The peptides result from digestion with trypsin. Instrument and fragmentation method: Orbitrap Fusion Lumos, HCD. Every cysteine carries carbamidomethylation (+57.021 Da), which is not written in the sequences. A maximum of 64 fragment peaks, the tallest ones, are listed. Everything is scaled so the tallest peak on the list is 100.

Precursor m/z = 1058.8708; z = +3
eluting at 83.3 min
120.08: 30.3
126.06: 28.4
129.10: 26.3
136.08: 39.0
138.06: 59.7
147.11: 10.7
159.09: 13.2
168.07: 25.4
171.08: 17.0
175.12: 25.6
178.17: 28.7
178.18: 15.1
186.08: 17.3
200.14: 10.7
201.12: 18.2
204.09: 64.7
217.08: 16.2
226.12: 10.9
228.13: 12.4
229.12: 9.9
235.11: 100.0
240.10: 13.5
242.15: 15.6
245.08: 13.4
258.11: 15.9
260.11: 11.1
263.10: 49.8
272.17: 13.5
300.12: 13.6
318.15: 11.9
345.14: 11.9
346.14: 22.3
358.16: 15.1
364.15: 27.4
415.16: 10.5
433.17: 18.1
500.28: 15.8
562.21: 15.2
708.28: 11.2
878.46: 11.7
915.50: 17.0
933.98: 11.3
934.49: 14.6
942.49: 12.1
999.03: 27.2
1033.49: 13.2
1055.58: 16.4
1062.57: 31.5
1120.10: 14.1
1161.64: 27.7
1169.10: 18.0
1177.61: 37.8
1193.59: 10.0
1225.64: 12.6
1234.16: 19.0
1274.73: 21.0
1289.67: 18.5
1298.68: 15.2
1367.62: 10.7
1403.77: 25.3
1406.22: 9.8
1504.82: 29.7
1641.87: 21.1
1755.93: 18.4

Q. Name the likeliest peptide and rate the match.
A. DFTSEQIDEILQNHTEIVFARTSPQQK
Chance of being right: 99%

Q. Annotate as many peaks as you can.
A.
120.08 → F immonium
129.10 → y1-18
147.11 → y1
201.12 → internal-ID-28
217.08 → internal-SE
226.12 → internal-PQ
229.12 → internal-ID
235.11 → a2
240.10 → internal-EQ-18
242.15 → internal-QI
245.08 → internal-DE
258.11 → internal-EQ
263.10 → b2
345.14 → internal-SEQ
346.14 → b3-18
358.16 → internal-IDE
364.15 → b3
433.17 → b4-18
500.28 → y4
562.21 → b5-18
708.28 → b6
878.46 → y15^2
915.50 → y8
933.98 → y16-17^2
934.49 → y16-17^2+i
942.49 → y16^2
999.03 → y17^2
1055.58 → y18^2
1062.57 → y9
1120.10 → y19^2
1161.64 → y10
1169.10 → y20-17^2
1177.61 → y20^2
1225.64 → y21-17^2
1234.16 → y21^2
1274.73 → y11
1289.67 → y22-17^2
1403.77 → y12
1406.22 → y24^2
1504.82 → y13
1641.87 → y14
1755.93 → y15

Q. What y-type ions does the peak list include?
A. y1, y4, y8, y9, y10, y11, y12, y13, y14, y15, y16, y17, y18, y19, y20, y21 and y24.